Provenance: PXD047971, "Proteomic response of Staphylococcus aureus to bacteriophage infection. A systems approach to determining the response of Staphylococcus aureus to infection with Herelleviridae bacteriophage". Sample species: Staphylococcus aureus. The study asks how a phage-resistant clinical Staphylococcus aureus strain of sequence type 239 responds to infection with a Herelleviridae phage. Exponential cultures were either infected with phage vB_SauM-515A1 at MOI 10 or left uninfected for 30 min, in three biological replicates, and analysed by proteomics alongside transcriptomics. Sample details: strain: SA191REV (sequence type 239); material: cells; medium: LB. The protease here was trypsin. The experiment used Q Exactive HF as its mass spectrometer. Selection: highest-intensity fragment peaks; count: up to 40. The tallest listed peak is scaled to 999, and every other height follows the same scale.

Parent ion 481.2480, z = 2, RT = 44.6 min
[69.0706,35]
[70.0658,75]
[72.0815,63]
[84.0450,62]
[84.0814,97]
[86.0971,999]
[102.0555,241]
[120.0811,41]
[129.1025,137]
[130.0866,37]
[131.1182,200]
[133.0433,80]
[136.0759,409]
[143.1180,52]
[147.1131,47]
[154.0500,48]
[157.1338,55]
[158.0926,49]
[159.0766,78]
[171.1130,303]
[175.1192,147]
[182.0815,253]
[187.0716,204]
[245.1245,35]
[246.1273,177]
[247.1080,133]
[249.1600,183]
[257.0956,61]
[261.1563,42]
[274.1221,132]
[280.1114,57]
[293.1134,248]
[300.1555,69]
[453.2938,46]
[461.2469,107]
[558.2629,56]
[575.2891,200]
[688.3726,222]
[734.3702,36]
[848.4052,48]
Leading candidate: IC[+57.0215]LNGAASR (prob. 0.99)
PTMs: carbamidomethylation on C2
Calculated mass: 960.4811 Da
Protein's organism: Staphylococcus aureus
Residues whose order the peaks leave open: G5-S8
Fragment annotation:
[69.0706,35] n/a
[70.0658,75] n/a
[72.0815,63] n/a
[84.0450,62] n/a
[84.0814,97] n/a
[86.0971,999] Imm-L/I
[102.0555,241] n/a
[120.0811,41] n/a
[129.1025,137] n/a
[130.0866,37] n/a
[131.1182,200] n/a
[133.0433,80] Imm-C(cam)
[136.0759,409] n/a
[143.1180,52] n/a
[147.1131,47] n/a
[154.0500,48] n/a
[157.1338,55] n/a
[158.0926,49] y1-NH3
[159.0766,78] n/a
[171.1130,303] n/a
[175.1192,147] y1
[182.0815,253] n/a
[187.0716,204] n/a
[245.1245,35] y2-NH3
[246.1273,177] a2
[247.1080,133] n/a
[249.1600,183] n/a
[257.0956,61] n/a
[261.1563,42] n/a
[274.1221,132] b2
[280.1114,57] n/a
[293.1134,248] n/a
[300.1555,69] n/a
[453.2938,46] n/a
[461.2469,107] y5
[558.2629,56] n/a
[575.2891,200] y6
[688.3726,222] y7
[734.3702,36] n/a
[848.4052,48] y8